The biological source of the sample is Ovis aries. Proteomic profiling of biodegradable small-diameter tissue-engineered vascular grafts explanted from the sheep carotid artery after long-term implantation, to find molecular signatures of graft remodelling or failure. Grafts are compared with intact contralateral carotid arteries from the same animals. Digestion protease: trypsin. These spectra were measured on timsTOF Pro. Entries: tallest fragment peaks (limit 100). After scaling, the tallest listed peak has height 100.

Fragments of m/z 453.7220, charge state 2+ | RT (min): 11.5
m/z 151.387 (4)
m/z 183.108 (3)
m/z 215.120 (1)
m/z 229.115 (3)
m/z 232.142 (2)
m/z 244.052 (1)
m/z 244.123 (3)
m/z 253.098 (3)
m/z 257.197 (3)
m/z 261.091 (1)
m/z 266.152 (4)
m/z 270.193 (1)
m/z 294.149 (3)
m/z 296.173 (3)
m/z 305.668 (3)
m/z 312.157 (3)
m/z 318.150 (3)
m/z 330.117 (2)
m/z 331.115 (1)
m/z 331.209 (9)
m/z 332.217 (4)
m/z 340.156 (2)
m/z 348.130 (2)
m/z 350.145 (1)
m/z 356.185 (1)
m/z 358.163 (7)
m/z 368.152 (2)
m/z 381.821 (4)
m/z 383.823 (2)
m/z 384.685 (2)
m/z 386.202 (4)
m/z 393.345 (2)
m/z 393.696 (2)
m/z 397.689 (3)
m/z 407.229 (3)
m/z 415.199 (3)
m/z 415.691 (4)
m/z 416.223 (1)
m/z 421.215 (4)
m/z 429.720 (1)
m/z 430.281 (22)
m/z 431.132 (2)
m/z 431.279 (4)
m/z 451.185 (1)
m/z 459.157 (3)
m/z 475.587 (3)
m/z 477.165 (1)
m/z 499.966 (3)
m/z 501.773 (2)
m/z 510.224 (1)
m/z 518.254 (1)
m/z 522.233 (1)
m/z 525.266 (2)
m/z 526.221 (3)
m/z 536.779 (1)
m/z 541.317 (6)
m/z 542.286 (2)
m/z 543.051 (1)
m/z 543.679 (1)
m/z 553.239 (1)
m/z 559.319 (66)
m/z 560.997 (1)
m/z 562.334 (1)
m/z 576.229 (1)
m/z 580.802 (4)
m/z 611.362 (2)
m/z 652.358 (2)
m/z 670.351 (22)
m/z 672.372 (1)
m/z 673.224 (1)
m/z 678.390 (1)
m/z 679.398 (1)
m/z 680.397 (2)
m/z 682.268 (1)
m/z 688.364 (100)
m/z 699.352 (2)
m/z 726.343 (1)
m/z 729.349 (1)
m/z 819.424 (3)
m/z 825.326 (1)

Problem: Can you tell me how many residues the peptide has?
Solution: Length: 8 residues.

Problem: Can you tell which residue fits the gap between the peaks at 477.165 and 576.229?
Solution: The gap amounts to 99.064; the matching residue is valine (V) at residue mass 99.068.

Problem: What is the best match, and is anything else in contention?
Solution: SMEEVVGR
How sure: 99%

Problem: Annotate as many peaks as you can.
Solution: {"232.142": "y2", "331.209": "y3", "430.281": "y4", "559.319": "y5", "688.364": "y6", "477.165": "b4", "576.229": "b5", "541.317": "y5-H2O", "542.286": "y5-NH3", "670.351": "y6-H2O", "330.117": "b3-H2O", "459.157": "b4-H2O", "261.091": "ME internal", "358.163": "EEV internal"}